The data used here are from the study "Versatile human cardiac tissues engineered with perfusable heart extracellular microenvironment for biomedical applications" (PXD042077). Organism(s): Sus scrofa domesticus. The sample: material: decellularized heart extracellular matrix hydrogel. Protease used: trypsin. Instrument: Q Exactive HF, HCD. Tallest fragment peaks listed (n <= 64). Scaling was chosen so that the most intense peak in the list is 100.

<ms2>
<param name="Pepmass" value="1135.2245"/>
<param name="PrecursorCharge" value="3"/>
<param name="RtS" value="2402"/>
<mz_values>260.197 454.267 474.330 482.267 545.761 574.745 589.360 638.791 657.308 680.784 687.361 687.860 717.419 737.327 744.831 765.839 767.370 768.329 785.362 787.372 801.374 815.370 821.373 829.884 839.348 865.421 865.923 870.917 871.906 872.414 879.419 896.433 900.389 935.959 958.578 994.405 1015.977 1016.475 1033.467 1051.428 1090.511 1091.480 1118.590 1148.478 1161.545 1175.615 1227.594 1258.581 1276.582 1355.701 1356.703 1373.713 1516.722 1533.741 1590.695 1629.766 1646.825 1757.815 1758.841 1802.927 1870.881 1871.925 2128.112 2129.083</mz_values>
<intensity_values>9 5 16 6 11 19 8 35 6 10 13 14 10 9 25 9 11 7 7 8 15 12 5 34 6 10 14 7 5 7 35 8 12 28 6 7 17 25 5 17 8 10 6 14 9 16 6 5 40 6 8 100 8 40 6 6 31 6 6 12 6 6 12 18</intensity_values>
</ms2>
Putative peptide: KPPDAGGC[+57.0215]LH[+57.0215]ADPDLGVLC[+57.0215]PTGC[+57.0215]QLQDTLLK
Confidence: moderate, 75%
Also possible: [+57.0215]-KPPDAGGC[+57.0215]LHADPDLGVLC[+57.0215]PTGC[+57.0215]QLQDTLLK, very weak, 15%
Observed mass: 3402.652 Da
Peaks accounted for for the first candidate: 1373.71 y12+, 1276.58 b12+, 1533.74 y13+, 638.79 b12++, 879.42 b17++, 829.88 b16++, 1646.83 y14+, 935.96 b18++, 1016.48 b19++ iso1, 744.83 b14++, 1015.98 b19++, 474.33 y4+, 1175.62 y10+, 801.37 b15++, 687.86 y12++ iso1, 687.36 y12++, 1802.93 y16+, 545.76 b10++, 767.37 y13++, 717.42 y6+, 1161.55 b11+, 260.20 y2+, 1356.70 y12-H2O+ iso1, 896.43 b9+, 589.36 y5+, 1090.51 b10+, 1516.72 y13-NH3+, 657.31 int(PTGC[+57.0215]QL), 1757.82 b17+, 1118.59 y9+, 1355.70 y12-H2O+, 821.37 b16-NH3++